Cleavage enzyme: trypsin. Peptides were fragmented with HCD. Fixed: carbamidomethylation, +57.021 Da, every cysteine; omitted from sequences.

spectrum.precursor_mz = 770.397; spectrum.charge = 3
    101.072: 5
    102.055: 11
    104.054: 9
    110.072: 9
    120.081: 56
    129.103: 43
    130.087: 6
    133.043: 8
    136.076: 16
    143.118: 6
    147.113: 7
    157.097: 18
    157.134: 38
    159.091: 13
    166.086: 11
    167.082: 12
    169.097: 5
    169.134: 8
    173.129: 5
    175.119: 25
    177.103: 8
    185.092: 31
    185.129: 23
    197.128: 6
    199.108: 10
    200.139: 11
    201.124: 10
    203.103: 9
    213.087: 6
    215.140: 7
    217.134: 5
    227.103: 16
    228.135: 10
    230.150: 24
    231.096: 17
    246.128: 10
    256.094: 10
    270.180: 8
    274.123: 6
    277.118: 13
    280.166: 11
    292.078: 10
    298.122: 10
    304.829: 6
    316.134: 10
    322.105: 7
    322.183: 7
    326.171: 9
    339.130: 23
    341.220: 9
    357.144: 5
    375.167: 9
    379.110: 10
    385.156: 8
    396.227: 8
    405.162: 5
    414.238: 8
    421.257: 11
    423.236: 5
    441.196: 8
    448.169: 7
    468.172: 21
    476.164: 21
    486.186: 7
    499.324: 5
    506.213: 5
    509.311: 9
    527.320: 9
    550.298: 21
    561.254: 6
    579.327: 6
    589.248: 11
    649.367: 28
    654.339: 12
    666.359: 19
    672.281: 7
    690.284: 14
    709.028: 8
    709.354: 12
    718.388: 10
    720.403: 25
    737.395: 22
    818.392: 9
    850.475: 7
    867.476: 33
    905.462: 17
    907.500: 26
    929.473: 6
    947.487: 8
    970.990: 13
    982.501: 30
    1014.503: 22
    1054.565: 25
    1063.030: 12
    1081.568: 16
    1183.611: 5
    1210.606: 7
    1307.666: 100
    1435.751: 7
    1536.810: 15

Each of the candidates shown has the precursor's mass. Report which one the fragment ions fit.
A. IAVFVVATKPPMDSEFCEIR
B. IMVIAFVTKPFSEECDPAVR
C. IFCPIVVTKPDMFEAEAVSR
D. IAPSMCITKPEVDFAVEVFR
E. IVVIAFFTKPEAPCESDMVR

Result: D, IAPSMCITKPEVDFAVEVFR. Matching b and y ions: 3 for A, 1 for B, 1 for C, 19 for D and 1 for E.

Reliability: confident, 99%
Fragment annotation: 1307.67: y11; 120.08: immonium F; 157.13: a2; 867.48: y7; 982.50: y8; 649.37: y5; 175.12: y1; 720.40: y6; 185.13: b2; 1014.50: y17++; 550.30: y4; 476.16: int(PSMC); 905.46: y15++; 1081.57: y9; 1536.81: y13; 970.99: y16++; 654.34: y11++; 1063.03: y18++; 589.25: int(PSMCI); 102.06: immonium E; 421.26: y3; 379.11: int(SMC); 718.39: y12++; 316.13: int(PSM); 298.12: int(PSM-H2O); 326.17: int(PEV); 104.05: immonium M; 375.17: int(CIT); 441.20: int(PEVD); 133.04: immonium C(cam); 1210.61: y10; 1435.75: y12; 506.21: int(MCIT); 405.16: int(MCI)